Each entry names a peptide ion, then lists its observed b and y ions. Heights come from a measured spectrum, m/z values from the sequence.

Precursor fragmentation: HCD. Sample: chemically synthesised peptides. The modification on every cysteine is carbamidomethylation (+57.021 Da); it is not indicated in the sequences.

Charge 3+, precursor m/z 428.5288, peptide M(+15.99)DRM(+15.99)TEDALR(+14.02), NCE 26
189.135,17 <y1>;210.089,2 <b3^2>;283.607,8 <b4^2>
302.219,20 <y2>;334.131,7 <b5^2>;373.256,35 <y3>
398.652,3 <b6^2>;419.171,3 <b3>;456.165,3 <b7^2>
488.283,100 <y4>;511.258,7 <y8^2>;566.206,6 <b4>
568.772,11 <y9^2>;617.325,20 <y5>;667.254,9 <b5>
718.373,4 <y6>;911.323,1 <b7>

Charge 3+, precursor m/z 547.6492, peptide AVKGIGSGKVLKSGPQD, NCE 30
134.045,19 <y1>;171.113,20 <b2>;262.103,3 <y2>
299.208,5 <b3>;356.229,7 <b4>;359.156,9 <y3>
399.745,6 <b9^2>;416.178,4 <y4>;422.232,2 <y8^2>
449.279,19 <b10^2>;469.313,7 <b5>;486.280,5 <y9^2>
503.210,8 <y5>;505.821,9 <b11^2>;514.790,4 <y10^2>
526.335,3 <b6>;558.306,2 <y11^2>;569.869,2 <b12^2>
586.817,13 <y12^2>;613.367,4 <b7>;631.305,22 <y6>
641.896,2 <b14^2>;643.359,8 <y13^2>;670.388,6 <b8>
671.870,80 <y14^2>;735.917,100 <y15^2>;744.389,37 <y7>
754.451,2 <b16^2>;785.452,3 <y16^2>;798.483,11 <b9>
843.457,27 <y8>;1172.627,2 <y12>

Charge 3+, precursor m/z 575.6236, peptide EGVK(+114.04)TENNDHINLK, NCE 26
147.113,11 <y1>;187.071,10 <b2>;260.197,4 <y2>
286.140,4 <b3>;312.695,8 <y5^2>;370.208,2 <y6^2>
374.240,8 <y3>;427.230,5 <y7^2>;484.251,17 <y8^2>
487.324,8 <y4>;528.278,4 <b4>;548.773,23 <y9^2>
599.297,100 <y10^2>;619.773,3 <b10^2>;624.383,11 <y5>
629.325,1 <b5>;676.315,1 <b11^2>;720.365,55 <y11^2>
733.337,4 <b12^2>;739.410,6 <y6>;758.368,2 <b6>
769.900,6 <y12^2>;789.879,6 <b13^2>;798.410,5 <y13^2>
853.453,4 <y7>;967.496,4 <y8>;1197.586,1 <y10>

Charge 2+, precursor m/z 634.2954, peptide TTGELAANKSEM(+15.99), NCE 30
166.053,25 <y1>;203.103,48 <b2>;260.124,11 <b3>
295.096,3 <y2>;382.128,3 <y3>;389.167,38 <b4>
440.216,10 <y8^2>;502.251,21 <b5>;510.223,17 <y4>
533.248,3 <y10^2>;573.288,6 <b6>;583.772,13 <y11^2>
624.266,33 <y5>;695.303,71 <y6>;766.340,100 <y7>
879.424,46 <y8>;1008.467,8 <y9>;1065.488,38 <y10>
1102.537,6 <b11>

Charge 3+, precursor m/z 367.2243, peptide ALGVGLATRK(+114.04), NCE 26
185.128,31 <b2>;242.150,15 <b3>;261.156,3 <y1>
295.174,4 <y4^2>;341.218,2 <b4>;351.716,13 <y5^2>
380.227,13 <y6^2>;398.240,3 <b5>;417.257,5 <y2>
429.761,9 <y7^2>;458.272,6 <y8^2>;518.305,32 <y3>
589.342,100 <y4>;702.426,23 <y5>;759.447,89 <y6>
858.516,2 <y7>;915.537,1 <y8>